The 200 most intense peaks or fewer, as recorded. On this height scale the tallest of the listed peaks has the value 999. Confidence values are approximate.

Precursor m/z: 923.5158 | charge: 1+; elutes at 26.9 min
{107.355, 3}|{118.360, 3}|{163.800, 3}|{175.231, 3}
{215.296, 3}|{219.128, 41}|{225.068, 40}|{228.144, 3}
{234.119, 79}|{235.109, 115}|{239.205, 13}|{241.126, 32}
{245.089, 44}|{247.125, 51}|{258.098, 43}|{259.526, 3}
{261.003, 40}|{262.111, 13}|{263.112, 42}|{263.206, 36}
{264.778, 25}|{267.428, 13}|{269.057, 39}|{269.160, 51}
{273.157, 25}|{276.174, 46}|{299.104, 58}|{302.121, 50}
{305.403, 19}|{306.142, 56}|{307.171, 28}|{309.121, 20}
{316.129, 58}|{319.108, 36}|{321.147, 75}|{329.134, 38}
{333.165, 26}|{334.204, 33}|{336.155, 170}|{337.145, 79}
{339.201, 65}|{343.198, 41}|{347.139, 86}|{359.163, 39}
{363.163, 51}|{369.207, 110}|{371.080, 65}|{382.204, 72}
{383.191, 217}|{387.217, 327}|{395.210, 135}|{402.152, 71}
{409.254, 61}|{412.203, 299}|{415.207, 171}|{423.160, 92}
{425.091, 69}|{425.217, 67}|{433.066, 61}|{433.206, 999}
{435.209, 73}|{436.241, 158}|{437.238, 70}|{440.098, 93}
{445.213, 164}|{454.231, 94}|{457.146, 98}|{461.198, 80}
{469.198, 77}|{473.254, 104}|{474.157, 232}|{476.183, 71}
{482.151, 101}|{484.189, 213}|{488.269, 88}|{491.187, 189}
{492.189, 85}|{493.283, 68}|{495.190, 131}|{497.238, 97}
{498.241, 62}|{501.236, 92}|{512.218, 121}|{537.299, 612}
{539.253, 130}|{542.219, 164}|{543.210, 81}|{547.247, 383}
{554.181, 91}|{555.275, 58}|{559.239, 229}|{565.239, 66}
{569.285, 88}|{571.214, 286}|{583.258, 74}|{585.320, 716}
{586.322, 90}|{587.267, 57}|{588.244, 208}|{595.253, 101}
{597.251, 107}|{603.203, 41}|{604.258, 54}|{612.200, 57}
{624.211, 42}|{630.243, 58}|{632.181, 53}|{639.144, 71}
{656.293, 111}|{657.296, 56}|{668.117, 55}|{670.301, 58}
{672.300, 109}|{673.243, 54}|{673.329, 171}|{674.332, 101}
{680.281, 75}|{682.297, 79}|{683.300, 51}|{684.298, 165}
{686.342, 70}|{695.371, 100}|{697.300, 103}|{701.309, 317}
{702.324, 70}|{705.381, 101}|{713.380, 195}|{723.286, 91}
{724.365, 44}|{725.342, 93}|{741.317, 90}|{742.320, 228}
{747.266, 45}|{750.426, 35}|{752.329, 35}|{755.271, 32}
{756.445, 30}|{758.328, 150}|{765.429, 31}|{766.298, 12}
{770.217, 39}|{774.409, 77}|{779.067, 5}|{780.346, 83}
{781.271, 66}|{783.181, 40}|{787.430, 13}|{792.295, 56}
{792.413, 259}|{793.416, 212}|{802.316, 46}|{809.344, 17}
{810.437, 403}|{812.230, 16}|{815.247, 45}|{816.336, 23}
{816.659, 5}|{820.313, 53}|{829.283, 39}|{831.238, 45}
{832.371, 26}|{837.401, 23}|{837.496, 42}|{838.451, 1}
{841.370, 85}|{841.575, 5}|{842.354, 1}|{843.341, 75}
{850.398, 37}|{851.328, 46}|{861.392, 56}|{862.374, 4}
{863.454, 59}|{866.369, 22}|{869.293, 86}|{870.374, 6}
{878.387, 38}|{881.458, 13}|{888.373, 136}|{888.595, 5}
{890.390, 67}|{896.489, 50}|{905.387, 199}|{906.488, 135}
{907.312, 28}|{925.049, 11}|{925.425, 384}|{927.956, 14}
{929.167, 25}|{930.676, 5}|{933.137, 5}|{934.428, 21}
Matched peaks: y2 at 219.128, y4 at 387.217, y5 at 488.269, y6 at 585.320, y7 at 713.380, y8 at 810.437, b3 at 339.201, b4 at 436.241, b5 at 537.299, b7 at 705.381, b8 at 792.413, y4-H2O at 369.207, y7-H2O at 695.371, b8-H2O at 774.409, precursor-NH3 at 906.488, internal PTPAS at 454.231, b4 13C at 437.238, y6 13C at 586.322, b8 13C at 793.416
Interpretation: IPQPTPASL
Match probability: 98%
Modifications: none | Mass error: -4.2 ppm | Matched intensity: 22% | Precursor neutral mass: 922.509 Da | Order taken from the database: P6-A7

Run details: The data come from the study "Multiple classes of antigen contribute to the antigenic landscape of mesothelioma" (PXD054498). The sample derives from Homo sapiens. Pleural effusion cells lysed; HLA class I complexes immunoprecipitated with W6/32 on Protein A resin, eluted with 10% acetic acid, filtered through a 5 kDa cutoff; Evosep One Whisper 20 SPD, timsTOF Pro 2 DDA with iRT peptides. Digestion protocol: none (no protease). Instrument | Bruker Daltonics timsTOF series.